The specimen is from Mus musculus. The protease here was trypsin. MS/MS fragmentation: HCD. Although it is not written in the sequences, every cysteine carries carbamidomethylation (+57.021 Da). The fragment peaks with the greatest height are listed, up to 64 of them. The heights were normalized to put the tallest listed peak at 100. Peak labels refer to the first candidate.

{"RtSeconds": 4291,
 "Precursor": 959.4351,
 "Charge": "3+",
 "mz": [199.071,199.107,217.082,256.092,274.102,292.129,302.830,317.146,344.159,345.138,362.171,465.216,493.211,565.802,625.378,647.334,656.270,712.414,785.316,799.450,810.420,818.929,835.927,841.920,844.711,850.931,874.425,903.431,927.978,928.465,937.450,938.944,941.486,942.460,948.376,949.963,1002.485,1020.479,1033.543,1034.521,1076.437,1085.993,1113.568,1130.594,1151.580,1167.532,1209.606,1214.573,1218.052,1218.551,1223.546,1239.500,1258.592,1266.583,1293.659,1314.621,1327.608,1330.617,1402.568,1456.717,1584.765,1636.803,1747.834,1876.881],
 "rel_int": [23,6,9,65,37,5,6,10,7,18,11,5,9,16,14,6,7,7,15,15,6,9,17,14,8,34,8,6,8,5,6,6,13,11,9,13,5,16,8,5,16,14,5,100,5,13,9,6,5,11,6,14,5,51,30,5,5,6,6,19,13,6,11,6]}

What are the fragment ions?
625.378: y5; 712.414: y6; 799.450: y7; 1033.543: y9; 1130.594: y10; 565.802: y10^2; 1293.659: y11; 647.334: y11^2; 1456.717: y12; 1584.765: y13; 1747.834: y14; 874.425: y14^2; 1876.881: y15; 938.944: y15^2; 1020.479: y16^2; 1085.993: y17^2; 1167.532: y18^2; 1218.052: y19^2; 1266.583: y20^2; 1330.617: y22^2; 217.082: b2; 274.102: b3; 345.138: b4; 1113.568: y10-17; 199.071: b2-18; 256.092: b3-18; 1402.568: b12-18; 317.146: a4; 199.107: internal-PT; 292.129: internal-YQ; 344.159: internal-PTY-18; 362.171: internal-PTY; 493.211: internal-PTYM; 785.316: internal-PTYMYE; 1218.551: y19^2+i

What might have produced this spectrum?
1. DTGAPTYMYEYQYYPSFSSPQRPK: 0.99

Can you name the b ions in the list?
b2, b3 and b4.